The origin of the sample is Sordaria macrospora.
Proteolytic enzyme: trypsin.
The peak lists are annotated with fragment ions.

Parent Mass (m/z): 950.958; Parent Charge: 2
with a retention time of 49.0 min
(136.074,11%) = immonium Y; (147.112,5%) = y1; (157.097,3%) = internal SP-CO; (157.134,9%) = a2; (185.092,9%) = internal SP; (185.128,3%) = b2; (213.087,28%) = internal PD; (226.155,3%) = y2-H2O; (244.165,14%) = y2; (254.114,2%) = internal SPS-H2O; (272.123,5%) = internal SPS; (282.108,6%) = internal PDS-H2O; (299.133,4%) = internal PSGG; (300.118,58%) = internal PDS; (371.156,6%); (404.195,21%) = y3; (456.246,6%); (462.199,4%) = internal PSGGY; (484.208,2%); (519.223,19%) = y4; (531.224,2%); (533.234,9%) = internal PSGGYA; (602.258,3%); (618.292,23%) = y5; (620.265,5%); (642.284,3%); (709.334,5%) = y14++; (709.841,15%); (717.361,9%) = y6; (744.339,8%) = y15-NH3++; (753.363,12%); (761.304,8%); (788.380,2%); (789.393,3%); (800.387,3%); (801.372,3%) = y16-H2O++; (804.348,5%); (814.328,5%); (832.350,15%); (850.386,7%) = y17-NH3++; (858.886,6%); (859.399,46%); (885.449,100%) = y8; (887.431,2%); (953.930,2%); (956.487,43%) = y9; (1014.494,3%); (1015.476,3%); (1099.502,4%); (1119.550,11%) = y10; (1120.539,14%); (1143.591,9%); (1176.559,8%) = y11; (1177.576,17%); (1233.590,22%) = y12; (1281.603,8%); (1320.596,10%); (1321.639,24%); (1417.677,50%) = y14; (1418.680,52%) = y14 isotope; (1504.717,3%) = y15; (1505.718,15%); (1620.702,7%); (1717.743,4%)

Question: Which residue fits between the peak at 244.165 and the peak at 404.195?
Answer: Gap: 160.030 | Match: cysteine (C) with carbamidomethylation | Residue mass: 160.031

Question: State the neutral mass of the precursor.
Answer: (m/z − 1.00728) × 2 = 1899.901 Da.

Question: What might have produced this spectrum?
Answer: ALPDSPSGGYAPAVVDC[Carbamidomethyl]PK
Confidence: confident, 99%

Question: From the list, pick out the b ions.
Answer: b2.

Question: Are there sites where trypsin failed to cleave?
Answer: No missed sites.